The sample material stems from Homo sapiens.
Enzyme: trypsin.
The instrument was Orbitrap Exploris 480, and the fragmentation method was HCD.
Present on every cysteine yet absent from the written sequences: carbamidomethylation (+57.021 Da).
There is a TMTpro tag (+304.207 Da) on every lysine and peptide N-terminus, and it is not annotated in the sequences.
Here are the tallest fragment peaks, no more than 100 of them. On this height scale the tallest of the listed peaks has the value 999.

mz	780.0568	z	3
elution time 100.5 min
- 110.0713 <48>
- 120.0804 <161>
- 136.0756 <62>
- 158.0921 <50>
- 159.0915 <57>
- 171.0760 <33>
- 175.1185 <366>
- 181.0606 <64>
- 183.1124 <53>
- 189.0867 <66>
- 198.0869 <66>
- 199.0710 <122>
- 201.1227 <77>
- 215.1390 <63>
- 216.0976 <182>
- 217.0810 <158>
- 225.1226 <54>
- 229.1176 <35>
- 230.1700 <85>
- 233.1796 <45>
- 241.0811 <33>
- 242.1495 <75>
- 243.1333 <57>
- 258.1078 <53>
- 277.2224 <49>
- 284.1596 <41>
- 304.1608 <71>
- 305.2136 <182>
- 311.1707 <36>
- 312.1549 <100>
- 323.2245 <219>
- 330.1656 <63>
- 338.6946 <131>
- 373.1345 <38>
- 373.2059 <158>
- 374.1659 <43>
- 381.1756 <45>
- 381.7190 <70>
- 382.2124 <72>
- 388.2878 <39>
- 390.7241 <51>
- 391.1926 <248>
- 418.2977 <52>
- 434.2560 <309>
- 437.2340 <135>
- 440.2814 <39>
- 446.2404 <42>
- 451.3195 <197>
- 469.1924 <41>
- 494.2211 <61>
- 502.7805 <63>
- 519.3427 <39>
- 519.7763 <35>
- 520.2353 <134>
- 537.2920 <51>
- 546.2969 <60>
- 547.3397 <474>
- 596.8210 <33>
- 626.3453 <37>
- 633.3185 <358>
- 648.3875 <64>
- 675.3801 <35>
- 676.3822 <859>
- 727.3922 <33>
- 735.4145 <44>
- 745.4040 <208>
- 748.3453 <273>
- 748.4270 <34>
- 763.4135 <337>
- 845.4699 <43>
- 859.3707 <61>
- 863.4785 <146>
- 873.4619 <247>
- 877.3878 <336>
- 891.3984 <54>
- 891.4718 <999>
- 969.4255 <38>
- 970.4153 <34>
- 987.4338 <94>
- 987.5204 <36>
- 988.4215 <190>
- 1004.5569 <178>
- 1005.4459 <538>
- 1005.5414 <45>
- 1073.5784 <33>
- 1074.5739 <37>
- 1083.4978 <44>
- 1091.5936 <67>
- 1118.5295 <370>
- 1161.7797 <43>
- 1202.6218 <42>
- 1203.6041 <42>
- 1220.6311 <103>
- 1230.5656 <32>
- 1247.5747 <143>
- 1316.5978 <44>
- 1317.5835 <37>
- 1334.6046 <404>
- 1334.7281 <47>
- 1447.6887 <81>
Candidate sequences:
#1 ELESQISELQEDLESER, 99%
Modifications: only the fixed ones
Formula: C91[13C]7H161N23[15N]2O40
Precursor mass error: -1.0 ppm
Explained intensity: 78%
Bond coverage: 16 of 16
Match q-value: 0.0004
Precursor neutral mass: 2337.149 Da
Order taken from the database: none
Ion assignments: 891.4718 = b5 | 676.3822 = b3 | 1005.4459 = y8 | 547.3397 = b2 | 1334.6046 = y11 | 1118.5295 = y9 | 175.1185 = y1 | 633.3185 = y5 | 763.4135 = b4 | 877.3878 = y7 | 434.2560 = b1 | 748.3453 = y6 | 391.1926 = y3 | 873.4619 = b5-H2O | 745.4040 = b4-H2O | 988.4215 = y8-NH3 | 305.2136 = intact tag | 216.0976 = internal SQ | 1004.5569 = b6 | 217.0810 = internal ES | 863.4785 = a5 | 1247.5747 = y10 | 520.2353 = y4 | 199.0710 = internal ES-H2O | 1220.6311 = b8 | 312.1549 = internal LES-H2O | 987.4338 = y8-H2O | 1447.6887 = y12 | 201.1227 = internal IS | 242.1495 = internal QI | 304.1608 = y2 | 1091.5936 = b7 | 189.0867 = internal ES-CO | 198.0869 = internal SQ-H2O | 648.3875 = a3 | 215.1390 = internal LE-CO | 330.1656 = internal LES | 494.2211 = y8-H2O²⁺ | 859.3707 = y7-H2O | 243.1333 = internal LE | 225.1226 = internal LE-H2O | 183.1124 = internal IS-H2O | 258.1078 = internal QE | 158.0921 = y1-NH3 | 735.4145 = a4 | 1316.5978 = y11-H2O | 374.1659 = y3-NH3 | 1202.6218 = b8-H2O | 1203.6041 = b8-NH3 | 519.3427 = a2 | 373.1345 = internal QED | 1074.5739 = b7-H2O iso1 | 1317.5835 = y11-NH3 | 987.5204 = b6-NH3 | 229.1176 = internal DL | 1073.5784 = b7-H2O